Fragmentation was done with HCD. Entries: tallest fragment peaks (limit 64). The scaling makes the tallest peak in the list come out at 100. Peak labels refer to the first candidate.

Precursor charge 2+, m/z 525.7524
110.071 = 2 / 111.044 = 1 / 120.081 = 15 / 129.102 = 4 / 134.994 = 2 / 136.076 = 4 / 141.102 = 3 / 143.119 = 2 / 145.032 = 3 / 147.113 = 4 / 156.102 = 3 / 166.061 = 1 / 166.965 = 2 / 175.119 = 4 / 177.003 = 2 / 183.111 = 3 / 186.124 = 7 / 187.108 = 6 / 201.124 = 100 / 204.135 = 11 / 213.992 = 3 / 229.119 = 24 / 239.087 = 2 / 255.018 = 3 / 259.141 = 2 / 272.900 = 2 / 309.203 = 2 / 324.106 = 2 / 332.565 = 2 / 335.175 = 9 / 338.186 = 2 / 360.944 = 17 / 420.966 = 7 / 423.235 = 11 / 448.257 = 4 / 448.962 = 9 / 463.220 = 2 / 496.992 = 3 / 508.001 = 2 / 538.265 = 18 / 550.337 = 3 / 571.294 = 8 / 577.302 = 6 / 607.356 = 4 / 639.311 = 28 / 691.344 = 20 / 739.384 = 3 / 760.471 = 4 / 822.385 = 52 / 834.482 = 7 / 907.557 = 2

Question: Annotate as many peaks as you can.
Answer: y(1) (147.11), y(2) (204.14), y(3) (335.18), y(4) (448.26), y(5) (577.30), y(6) (691.34), y(7) (822.39), b(2) (229.12), y(1)-18 (129.10), y(2)-18 (186.12), y(2)-17 (187.11), a(2) (201.12)

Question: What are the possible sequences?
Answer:
1. DIMNELMGK [0.99]

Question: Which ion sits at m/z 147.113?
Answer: m/z 147.113 is identified as y(1), representing the last residue (K), charge 1+.